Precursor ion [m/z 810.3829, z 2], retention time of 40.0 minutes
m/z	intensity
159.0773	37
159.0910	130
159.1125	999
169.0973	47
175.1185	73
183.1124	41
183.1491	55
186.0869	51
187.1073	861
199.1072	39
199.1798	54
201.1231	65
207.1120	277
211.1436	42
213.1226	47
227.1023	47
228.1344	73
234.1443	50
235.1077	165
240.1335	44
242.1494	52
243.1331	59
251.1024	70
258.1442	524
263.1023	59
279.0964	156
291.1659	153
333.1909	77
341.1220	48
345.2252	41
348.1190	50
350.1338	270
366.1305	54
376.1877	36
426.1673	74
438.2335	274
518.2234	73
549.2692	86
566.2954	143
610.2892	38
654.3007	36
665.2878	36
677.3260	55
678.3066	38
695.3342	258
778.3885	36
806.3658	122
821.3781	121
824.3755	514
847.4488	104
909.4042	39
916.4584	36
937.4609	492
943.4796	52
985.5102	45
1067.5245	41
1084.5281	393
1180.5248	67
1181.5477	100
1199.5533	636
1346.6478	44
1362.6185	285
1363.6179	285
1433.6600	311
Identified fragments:
- 234.1443: y2+ +SK
- 291.1659: y3+ +G
- 438.2335: y4+ +F
- 566.2954: y5+ +Q
- 695.3342: y6+ +E
- 824.3755: y7+ +E
- 937.4609: y8+ +L
- 1084.5281: y9+ +F
- 1199.5533: y10+ +D
- 1362.6185: y11+ +Y
- 1433.6600: y12+ +A
- 187.1073: b2+ +SV
- 258.1442: b3+ +A
- 549.2692: y5-NH3+
- 677.3260: y6-H2O+
- 678.3066: y6-NH3+
- 806.3658: y7-H2O+
- 1181.5477: y10-H2O+
- 169.0973: b2-H2O+
- 240.1335: b3-H2O+
- 518.2234: b5-H2O+
- 665.2878: b6-H2O+
- 159.1125: a2+
- 207.1120: int(AY-CO)
- 235.1077: int(AY)
- 243.1331: int(LE)
- 251.1024: int(YD-CO)
- 263.1023: int(DF)
- 279.0964: int(YD)
- 350.1338: int(AYD)
- 376.1877: int(DFL)
- 426.1673: int(YDF)
- 1363.6179: y11+ iso1
Best hit: SVAYDFLEEQFGSK
How sure: almost certain, 99%
Elemental formula: C74H106N16O25
Mass error: -0.2 ppm
Matched intensity: 82%
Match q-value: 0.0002
Stretches of unproven order: S1-V2, S13-K14

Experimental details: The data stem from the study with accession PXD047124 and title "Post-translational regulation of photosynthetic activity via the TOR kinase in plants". Taxon: Nicotiana benthamiana. The sample: material: leaf; treatment: biotin labelling; time: 2 h; extract: streptavidin enrichment of biotinylated proteins. Proteolytic enzyme: trypsin. Data were collected with HCD fragmentation on Q Exactive.